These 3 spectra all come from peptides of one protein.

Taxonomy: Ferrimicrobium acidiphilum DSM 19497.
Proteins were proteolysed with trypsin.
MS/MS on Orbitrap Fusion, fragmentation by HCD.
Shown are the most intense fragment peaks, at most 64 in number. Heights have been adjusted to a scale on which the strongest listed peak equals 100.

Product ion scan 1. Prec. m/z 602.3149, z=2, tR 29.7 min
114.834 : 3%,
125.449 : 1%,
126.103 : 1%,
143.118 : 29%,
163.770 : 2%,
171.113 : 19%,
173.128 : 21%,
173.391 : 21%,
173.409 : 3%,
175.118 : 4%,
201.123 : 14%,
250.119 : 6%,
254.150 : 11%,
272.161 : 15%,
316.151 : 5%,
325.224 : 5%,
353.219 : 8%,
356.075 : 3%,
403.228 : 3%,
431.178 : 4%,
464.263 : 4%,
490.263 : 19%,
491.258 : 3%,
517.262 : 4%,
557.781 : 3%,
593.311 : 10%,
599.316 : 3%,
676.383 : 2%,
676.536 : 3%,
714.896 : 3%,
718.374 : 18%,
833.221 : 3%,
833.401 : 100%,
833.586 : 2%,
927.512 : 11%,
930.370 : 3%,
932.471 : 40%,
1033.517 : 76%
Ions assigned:
175.118,y1
403.228,y3
490.263,y4
718.374,y6
833.401,y7
932.471,y8
1033.517,y9
517.262,y9 2+
171.113,b2
272.161,b3
254.150,b3-H2O
353.219,b4-H2O
143.118,a2
593.311,precursor-H2O 2+
173.128,internal VT-CO
201.123,internal VT
316.151,internal TVD
431.178,internal TVDD
Top candidate: AVTVDDISIDR (99%)

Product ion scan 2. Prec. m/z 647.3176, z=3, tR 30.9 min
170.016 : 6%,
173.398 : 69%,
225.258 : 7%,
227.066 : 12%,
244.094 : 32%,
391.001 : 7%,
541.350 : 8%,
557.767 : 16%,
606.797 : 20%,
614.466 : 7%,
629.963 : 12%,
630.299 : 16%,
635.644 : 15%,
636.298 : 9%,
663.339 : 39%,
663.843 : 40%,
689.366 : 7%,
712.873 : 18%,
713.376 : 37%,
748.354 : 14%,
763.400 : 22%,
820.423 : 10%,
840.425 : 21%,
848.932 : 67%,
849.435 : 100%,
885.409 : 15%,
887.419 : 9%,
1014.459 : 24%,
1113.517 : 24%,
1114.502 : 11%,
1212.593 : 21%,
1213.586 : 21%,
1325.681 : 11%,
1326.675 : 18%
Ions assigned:
748.354,y6
885.409,y7
1014.459,y8
1113.517,y9
1212.593,y10
606.797,y10 2+
1325.681,y11
663.339,y11 2+
712.873,y12 2+
763.400,y13 2+
820.423,y14 2+
848.932,y15 2+
244.094,b2
840.425,y15-NH3 2+
227.066,b2-NH3
663.843,y11 2+ isotope
849.435,y15 2+ isotope
1213.586,y10 isotope
1326.675,y11 isotope
Top candidate: DQGNTVIVVEHDEDTIR (99%)

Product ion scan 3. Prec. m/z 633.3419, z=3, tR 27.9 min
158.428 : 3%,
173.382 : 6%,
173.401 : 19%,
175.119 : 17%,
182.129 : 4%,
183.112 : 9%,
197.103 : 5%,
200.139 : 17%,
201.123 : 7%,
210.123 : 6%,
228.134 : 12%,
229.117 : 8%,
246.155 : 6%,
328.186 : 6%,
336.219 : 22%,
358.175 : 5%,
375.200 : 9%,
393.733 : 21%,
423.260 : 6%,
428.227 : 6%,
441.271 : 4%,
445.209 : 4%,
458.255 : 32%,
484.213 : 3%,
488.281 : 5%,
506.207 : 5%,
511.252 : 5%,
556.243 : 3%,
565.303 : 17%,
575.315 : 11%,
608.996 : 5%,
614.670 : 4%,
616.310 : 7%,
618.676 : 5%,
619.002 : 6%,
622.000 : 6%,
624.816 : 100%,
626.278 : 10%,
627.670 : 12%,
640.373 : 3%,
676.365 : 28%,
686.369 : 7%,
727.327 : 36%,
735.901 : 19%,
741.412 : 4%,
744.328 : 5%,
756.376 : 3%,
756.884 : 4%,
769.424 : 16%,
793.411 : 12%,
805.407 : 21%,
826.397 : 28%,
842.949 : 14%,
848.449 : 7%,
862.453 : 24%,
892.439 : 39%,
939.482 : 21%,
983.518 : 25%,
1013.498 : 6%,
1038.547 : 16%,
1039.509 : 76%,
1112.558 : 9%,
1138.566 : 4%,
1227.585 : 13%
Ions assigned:
175.119,y1
336.219,y5 2+
393.733,y6 2+
458.255,y7 2+
565.303,y9 2+
686.369,y11 2+
735.901,y12 2+
793.411,y13 2+
842.949,y14 2+
428.227,b4
640.373,b6
769.424,b7
983.518,b9
1112.558,b10
1227.585,b11
756.376,b13 2+
862.453,b15 2+
1013.498,y8-NH3
197.103,b2-NH3
627.670,precursor-NH3 3+
328.186,internal DVL
441.271,internal VLEV
756.884,b13 2+ isotope
Top candidate: GRVDVLEVDEDRQVIR (99%)

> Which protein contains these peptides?
UvrABC system protein A (uvrA, A0A0D8FX64).

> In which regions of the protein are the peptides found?
GRVDVLEVDEDRQVIR (233-248), AVTVDDISIDR (425-435), DQGNTVIVVEHDEDTIR (541-557).

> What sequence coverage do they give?
covered=44; length=946 residues; coverage=5%